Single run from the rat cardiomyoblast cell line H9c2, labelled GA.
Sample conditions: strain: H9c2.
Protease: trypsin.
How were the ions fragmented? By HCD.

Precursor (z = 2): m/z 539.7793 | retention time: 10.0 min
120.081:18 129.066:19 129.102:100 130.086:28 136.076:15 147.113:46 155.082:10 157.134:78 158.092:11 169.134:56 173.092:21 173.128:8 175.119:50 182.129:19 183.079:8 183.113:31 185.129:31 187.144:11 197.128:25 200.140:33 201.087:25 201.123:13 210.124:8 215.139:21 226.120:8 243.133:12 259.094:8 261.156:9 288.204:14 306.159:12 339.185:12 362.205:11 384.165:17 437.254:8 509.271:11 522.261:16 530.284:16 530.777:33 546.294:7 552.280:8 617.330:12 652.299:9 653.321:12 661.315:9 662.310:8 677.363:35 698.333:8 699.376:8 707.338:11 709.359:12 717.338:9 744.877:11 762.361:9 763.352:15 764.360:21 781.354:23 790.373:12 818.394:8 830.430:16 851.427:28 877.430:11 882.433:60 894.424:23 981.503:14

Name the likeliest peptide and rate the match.
QVSSPAFTNK, 99%

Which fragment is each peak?
129.102 [y1-H2O+]; 147.113 [y1+]; 677.363 [y6+]; 200.140 [a2+]; 530.777 [p-H2O++]; 851.427 [y8+]; 130.086 [y1-NH3+]; 120.081 [Imm-F]; 339.185 [y6++]; 362.205 [y3+]; 509.271 [y4+]; 261.156 [y2+]; 552.280 [b6-H2O+]; 210.124 [b2-H2O+]

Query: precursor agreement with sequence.
From the calculated m/z, 539.7800, an error of -1.3 ppm follows.

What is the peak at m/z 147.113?
At m/z 147.113: y1+, corresponding to the last residue (K), charge 1+.

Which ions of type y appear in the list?
y1, y2, y3, y4, y6 and y8.